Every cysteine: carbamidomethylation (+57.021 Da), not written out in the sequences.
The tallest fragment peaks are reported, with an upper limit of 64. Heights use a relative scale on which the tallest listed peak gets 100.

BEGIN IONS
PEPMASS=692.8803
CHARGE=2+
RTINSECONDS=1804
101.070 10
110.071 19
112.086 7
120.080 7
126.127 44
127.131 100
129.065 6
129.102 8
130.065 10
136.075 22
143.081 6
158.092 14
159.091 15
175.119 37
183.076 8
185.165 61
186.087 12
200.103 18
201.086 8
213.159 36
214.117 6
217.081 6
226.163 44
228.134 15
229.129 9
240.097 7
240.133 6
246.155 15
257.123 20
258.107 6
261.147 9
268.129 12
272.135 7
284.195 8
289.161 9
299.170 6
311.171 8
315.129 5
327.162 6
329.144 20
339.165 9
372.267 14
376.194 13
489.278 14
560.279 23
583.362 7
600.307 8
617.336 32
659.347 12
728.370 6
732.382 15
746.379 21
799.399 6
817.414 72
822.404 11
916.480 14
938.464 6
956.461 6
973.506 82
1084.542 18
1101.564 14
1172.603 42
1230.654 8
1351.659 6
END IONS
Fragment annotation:
  101.070 immonium Q
  112.086 immonium R-NH3
  158.092 y1-NH3+
  175.119 y1+
  183.076 internal AE-H2O
  185.165 a2+
  186.087 internal QG
  200.103 internal AQ
  201.086 internal AE
  213.159 b2+
  228.134 internal GVA
  240.097 internal EQ-H2O
  257.123 internal AQG
  258.107 internal EQ
  272.135 y2-NH3+
  284.195 b3+
  289.161 y2+
  299.170 internal VAQ
  329.144 internal AEQ
  376.194 y3+
  489.278 y4+
  600.307 y5-NH3+
  617.336 y5+
  728.370 y6-H2O+
  746.379 y6+
  799.399 y7-H2O+
  817.414 y7+
  916.480 y8+
  973.506 y9+
  1084.542 y10-NH3+
  1101.564 y10+
  1172.603 y11+
Proposed sequence: LVAQGVAEQLSNR (prob. 0.99)
Modified residues: none
Theoretical neutral mass: 1383.7470 Da
Intensity explained: 58%
Backbone bonds with an ion: 11 of 12
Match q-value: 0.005
From protein: Small ribosomal subunit protein uS3 (rpsC, A0AA45L2V8)
Taxon: Actinosynnema pretiosum
Neutral mass: 1383.746 Da
Peptide ends: one end was not made by the enzyme
Order not fixed by the main ion series: L1-V2

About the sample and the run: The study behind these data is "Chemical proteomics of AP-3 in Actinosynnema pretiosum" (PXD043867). The origin of the sample is Actinosynnema pretiosum. Sample details: strain: ATCC 31280; material: mycelium cell lysate; genotype: wild type; extract: photoaffinity probe pull-down, streptavidin enrichment; tmt mix: dead-YNE control probe (126) and QG-YNE AP-3 probe (127). Enzyme: trypsin. Fragmentation: HCD; instrument: Orbitrap Fusion Lumos.